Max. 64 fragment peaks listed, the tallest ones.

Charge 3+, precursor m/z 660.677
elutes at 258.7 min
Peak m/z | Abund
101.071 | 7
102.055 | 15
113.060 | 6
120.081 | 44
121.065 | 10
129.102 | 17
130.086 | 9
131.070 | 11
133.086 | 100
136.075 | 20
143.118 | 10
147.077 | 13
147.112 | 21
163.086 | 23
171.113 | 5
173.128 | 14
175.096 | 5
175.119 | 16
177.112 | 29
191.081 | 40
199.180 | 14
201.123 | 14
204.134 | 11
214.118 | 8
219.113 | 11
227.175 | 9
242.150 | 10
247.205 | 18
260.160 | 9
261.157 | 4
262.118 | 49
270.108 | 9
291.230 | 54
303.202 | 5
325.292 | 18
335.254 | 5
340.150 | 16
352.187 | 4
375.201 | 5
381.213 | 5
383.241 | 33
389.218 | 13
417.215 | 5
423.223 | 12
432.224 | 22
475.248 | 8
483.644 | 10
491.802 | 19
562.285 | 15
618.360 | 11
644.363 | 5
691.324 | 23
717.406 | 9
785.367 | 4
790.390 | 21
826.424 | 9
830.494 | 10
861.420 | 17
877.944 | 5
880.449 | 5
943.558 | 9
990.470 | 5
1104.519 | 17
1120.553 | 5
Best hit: [Carbamyl]-FALGIFAINEAVESGDVGK 99%
Mods: carbamylation on the N-terminus
Explained intensity: 40%
Bond coverage: 14 of 18
Protein's organism: Homo sapiens
Neutral mass: 1979.009 Da
Order not shown by the fragments: I5-I8, G15-D16
Interpreted peaks: 102.055 E immonium; 120.081 F immonium; 129.102 y(1)-H2O+; 130.086 y(1)-NH3+; 147.112 y(1)+; 163.086 a(1)+; 191.081 b(1)+; 204.134 y(2)+; 242.150 internal ALG; 262.118 b(2)+; 303.202 y(3)+; 375.201 b(3)+; 389.218 internal GIFA; 432.224 b(4)+; 475.248 y(5)+; 562.285 y(6)+; 691.324 y(7)+; 790.390 y(8)+; 861.420 y(9)+; 990.470 y(10)+; 1104.519 y(11)+

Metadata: Sample from Homo sapiens. The protease here was trypsin. Fragmentation = HCD.